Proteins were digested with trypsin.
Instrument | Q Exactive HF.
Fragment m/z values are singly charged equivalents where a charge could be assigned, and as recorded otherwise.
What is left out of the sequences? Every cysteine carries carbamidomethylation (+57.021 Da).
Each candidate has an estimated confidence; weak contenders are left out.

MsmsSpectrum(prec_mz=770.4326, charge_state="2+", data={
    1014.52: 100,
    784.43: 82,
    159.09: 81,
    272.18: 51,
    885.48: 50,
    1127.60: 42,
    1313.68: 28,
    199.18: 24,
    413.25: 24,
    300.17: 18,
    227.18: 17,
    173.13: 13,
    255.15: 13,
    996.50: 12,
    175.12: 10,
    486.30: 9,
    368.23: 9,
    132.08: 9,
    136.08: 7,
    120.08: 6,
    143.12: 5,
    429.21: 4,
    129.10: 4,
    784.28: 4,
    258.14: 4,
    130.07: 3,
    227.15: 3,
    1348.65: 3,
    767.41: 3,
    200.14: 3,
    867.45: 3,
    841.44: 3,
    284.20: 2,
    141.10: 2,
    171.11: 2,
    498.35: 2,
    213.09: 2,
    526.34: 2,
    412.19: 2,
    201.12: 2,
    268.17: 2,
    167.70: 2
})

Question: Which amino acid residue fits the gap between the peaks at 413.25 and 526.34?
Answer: The spacing of 113.09 matches leucine or isoleucine (L/I), whose residue mass is 113.08.

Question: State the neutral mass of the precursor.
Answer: M = (m/z − 1.00728) × 2 = 1538.851 Da.

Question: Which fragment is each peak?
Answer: [(175.12, "y1 +R"), (486.30, "y4 +PTL"), (784.43, "y7 +PSN"), (885.48, "y8 +T"), (1014.52, "y9 +E"), (1127.60, "y10 +I"), (1313.68, "y11 +W"), (227.18, "b2 +LI"), (413.25, "b3 +W"), (526.34, "b4 +I"), (767.41, "y7-NH3"), (199.18, "a2"), (498.35, "a4"), (272.18, "IW-CO internal"), (300.17, "IW internal"), (429.21, "WIE internal"), (159.09, "immonium W")]

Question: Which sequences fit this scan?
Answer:
* LIWIETPSNPTLR [almost certain]

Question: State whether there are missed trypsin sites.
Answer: The peptide contains none.